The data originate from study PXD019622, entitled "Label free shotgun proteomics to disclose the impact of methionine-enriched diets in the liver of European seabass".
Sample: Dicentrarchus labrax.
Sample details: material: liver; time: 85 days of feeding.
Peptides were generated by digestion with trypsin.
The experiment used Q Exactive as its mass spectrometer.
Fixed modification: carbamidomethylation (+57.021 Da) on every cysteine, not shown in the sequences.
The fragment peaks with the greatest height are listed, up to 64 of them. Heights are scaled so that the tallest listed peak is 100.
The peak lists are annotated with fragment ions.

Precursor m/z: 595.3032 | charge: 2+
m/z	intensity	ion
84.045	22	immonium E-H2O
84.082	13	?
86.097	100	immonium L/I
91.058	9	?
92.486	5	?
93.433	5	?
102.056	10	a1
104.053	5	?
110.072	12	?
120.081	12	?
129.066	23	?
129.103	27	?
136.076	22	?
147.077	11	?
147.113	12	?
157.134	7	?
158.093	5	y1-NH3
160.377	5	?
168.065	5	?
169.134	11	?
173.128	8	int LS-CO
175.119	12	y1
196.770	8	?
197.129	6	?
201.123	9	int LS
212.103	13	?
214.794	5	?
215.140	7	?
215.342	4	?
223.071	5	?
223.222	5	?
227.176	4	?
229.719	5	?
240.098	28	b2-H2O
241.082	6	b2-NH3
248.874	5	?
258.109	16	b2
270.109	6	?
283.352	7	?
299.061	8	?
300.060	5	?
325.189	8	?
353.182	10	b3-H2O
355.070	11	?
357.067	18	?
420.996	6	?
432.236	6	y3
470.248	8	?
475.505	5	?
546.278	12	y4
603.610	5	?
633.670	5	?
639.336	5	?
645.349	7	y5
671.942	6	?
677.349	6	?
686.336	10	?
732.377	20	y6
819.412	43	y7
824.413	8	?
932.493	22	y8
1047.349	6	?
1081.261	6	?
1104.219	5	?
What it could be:
  EQLSSVNWAR (99%)
Modifications: none
Chemical formula: C51H80N16O17
Calculated mass: 1188.5887 Da
Precursor mass error: +2.6 ppm
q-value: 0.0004
From protein: Zinc finger protein-like 1 (zfpl1, A0A8C4I3M8)
Species: Dicentrarchus labrax